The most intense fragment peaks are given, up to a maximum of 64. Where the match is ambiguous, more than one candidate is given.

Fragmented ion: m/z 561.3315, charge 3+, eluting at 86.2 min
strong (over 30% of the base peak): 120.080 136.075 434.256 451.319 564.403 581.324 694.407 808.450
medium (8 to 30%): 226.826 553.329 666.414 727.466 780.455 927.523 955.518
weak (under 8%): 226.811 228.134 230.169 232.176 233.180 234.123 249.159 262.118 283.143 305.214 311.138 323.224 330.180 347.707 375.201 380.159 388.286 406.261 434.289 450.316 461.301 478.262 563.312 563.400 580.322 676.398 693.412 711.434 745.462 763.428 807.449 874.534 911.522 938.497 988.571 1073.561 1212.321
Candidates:
1) (tmtpro)-EFINFYLK(tmtpro) (secure, 99%)
Modifications: a TMTpro tag on the N-terminus and a TMTpro tag on K8
Monoisotopic mass: 1680.9736 Da
Precursor error: -0.6 ppm
Order not shown by the fragments: none
Peak annotations: {"immonium F": 120.080, "immonium Y": 136.075, "internal IN": 228.134, "internal NF-CO": 234.123, "internal NF": 262.118, "internal FY-CO": 283.143, "whole tag": 305.214, "internal FY": 311.138, "internal FIN": 375.201, "a1+": 406.261, "b1+": 434.256, "y1-NH3+": 434.289, "y1+": 451.319, "a2+": 553.329, "b2-H2O+": 563.312, "y2+": 564.403, "b2+": 581.324, "a3+": 666.414, "b3-H2O+": 676.398, "b3+": 694.407, "y3+": 727.466, "a4+": 780.455, "b4+": 808.450, "y4+": 874.534, "a5+": 927.523, "b5-NH3+": 938.497, "b5+": 955.518, "y5+": 988.571}

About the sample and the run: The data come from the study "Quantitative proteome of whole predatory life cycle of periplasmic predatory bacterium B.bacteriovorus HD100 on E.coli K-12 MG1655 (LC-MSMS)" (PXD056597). The sample was sourced from Bdellovibrio bacteriovorus HD100. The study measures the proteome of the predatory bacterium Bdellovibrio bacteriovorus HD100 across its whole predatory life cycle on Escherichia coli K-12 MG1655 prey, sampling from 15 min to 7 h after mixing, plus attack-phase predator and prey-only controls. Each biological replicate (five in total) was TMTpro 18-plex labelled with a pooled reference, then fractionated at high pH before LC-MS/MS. Conditions of this sample: strain: HD100 and K-12 MG1655; material: cell pellet; genotype: wild type; medium: Ca/HEPES buffer. The protein sample was treated with trypsin for digestion. The mass spectrometer was Orbitrap Fusion Lumos.